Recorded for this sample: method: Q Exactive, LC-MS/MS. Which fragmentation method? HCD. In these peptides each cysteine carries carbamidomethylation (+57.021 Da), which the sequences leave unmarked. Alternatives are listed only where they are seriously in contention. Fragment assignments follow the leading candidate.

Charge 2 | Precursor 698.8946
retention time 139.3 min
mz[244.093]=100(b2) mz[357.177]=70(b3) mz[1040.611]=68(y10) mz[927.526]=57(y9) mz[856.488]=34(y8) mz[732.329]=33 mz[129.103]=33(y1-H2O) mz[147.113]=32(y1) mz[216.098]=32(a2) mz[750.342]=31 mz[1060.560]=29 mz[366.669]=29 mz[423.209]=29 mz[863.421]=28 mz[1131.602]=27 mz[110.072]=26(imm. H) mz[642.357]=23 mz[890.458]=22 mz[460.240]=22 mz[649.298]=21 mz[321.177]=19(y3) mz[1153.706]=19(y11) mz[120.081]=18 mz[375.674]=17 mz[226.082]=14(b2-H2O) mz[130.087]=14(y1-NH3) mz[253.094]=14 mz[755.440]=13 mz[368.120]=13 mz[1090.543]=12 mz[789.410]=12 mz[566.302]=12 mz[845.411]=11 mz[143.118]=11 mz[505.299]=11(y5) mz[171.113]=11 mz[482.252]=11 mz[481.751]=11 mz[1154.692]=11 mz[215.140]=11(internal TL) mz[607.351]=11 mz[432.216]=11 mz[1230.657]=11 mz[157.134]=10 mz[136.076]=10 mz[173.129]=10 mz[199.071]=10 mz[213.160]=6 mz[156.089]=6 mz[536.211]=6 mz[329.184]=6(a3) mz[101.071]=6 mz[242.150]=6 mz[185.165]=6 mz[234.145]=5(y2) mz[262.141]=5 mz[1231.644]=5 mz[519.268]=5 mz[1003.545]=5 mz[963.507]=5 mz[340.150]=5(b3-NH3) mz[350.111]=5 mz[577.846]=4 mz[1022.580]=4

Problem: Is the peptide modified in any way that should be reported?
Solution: No, none to report.

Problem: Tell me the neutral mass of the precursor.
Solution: Take the m/z, subtract 1.00728, multiply what remains by 2, and you get 1395.775 Da.

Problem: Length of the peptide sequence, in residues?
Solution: 13 amino acid residues.

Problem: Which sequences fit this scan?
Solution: NEILATLHAISSK
Est. probability: 99%

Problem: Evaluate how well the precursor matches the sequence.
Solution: The expected m/z is 698.8934, making the error +1.8 ppm.

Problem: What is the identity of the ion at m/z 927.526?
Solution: Identity of m/z 927.526: y9 - the last 9 residues (ATLHAISSK), charge 1+.

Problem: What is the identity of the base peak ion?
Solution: Assignment for m/z 244.093: b2, i.e. the first 2 residues (NE), charge 1+.